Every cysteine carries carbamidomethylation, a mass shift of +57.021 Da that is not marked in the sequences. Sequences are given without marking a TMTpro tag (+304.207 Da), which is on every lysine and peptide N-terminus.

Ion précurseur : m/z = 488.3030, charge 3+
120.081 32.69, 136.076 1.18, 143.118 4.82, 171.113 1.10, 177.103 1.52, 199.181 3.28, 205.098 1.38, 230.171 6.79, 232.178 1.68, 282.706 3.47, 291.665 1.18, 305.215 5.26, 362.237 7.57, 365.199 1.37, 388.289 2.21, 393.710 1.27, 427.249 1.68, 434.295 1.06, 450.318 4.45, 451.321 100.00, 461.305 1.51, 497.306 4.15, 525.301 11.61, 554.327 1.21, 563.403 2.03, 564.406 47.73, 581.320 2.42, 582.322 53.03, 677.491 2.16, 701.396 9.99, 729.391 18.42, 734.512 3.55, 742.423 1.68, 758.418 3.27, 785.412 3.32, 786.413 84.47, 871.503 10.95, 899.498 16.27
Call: GYGFGLIK
How sure: confident
Elemental formula: C58[13C]14H113N11[15N]4O16
Monoisotopic mass: 1461.8841 Da
Precursor mass error: +2.1 ppm
Species: Mus musculus
Fragment assignments: 451.321 -> y1 | 786.413 -> b5 | 582.322 -> b3 | 564.406 -> y2 | 120.081 -> imm. F | 729.391 -> b4 | 899.498 -> b6 | 525.301 -> b2 | 871.503 -> a6 | 701.396 -> a4 | 362.237 -> b1 | 305.215 -> intact tag | 143.118 -> internal GL-CO | 497.306 -> a2 | 734.512 -> y4 | 282.706 -> y2++ | 758.418 -> a5 | 677.491 -> y3 | 177.103 -> internal GF-CO | 205.098 -> internal GF | 554.327 -> a3 | 136.076 -> imm. Y | 171.113 -> internal GL | 434.295 -> y1-NH3

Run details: The sample was prepared from Mus musculus. Recorded for this sample: material: heart. Peptides were generated by digestion with trypsin. Instrument: Orbitrap Fusion Lumos; fragmentation: HCD.